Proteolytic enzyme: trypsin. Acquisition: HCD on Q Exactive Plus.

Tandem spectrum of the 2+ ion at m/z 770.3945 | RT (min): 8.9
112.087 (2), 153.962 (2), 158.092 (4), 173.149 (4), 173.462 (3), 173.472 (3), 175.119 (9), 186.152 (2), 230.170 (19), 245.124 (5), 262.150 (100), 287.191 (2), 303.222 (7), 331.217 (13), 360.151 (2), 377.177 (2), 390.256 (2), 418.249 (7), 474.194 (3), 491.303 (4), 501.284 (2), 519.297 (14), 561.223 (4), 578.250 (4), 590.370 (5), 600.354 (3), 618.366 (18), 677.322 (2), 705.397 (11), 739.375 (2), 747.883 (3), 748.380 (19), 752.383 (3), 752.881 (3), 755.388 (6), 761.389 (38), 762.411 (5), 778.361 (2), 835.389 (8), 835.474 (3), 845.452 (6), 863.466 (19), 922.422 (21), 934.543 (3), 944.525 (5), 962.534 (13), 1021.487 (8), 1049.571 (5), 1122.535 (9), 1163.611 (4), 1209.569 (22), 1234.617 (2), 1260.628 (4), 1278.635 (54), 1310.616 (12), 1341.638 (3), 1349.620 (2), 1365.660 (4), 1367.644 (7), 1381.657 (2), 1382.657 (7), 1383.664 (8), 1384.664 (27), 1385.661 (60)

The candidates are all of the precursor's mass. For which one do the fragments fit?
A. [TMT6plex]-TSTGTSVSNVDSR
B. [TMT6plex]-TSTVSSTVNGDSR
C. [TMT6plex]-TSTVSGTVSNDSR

C, namely [TMT6plex]-TSTVSGTVSNDSR.

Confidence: almost certain, 99%
Annotation:
112.087: immonium R-NH3
158.092: y1-NH3
175.119: y1
230.170: tag ion
245.124: y2-NH3
262.150: y2
303.222: a1
331.217: b1
360.151: y3-NH3
377.177: y3
390.256: a2
418.249: b2
474.194: y4-NH3
491.303: a3
501.284: b3-H2O
519.297: b3
561.223: y5-NH3
578.250: y5
590.370: a4
600.354: b4-H2O
618.366: b4
677.322: y6
705.397: b5
761.389: precursor-H2O 2+
762.411: b6
778.361: y7
835.389: y8
835.474: a7
845.452: b7-H2O
863.466: b7
922.422: y9
934.543: a8
944.525: b8-H2O
962.534: b8
1021.487: y10
1049.571: b9
1122.535: y11
1163.611: b10
1209.569: y12
1260.628: b11-H2O
1278.635: b11
1365.660: b12